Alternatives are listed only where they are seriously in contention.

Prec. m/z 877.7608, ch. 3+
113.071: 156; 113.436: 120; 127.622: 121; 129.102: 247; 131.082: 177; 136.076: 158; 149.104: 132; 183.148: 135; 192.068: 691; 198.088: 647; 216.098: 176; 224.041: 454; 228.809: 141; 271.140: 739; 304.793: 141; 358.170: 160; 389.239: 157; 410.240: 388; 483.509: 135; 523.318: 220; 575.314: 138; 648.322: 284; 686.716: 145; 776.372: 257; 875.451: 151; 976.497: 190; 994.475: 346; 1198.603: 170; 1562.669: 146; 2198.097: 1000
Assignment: GTGMSPLAQILHDNGYTVQGSDIEK
Reliability: 90%
Mods: none
Molecular formula: C112H179N31O40S
Theoretical neutral mass: 2630.2646 Da
Mass error: -1.5 ppm
Matched intensity: 51%
Bonds covered: 8 of 24
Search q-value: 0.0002
Organism: Bacillus subtilis
Order not shown by the fragments: G1-G3, M4-S5, P6-L7, A8-Y16, G20-D22, I23-K25
Ions assigned:
y3	389.239
y6	648.322
y7	776.372
y8	875.451
y9	976.497
y18²⁺	994.475
y20	2198.097
b3	216.098
y1-H2O	129.102
b3-H2O	198.088
a2	131.082
internal PLAQ	410.240
imm Y	136.076

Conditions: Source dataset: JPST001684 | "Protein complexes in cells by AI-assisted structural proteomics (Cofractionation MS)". Sample origin: Bacillus subtilis subsp. subtilis str. 168. The sample: strain: 168. The peptides come from proteins digested with trypsin. Measured on Q Exactive.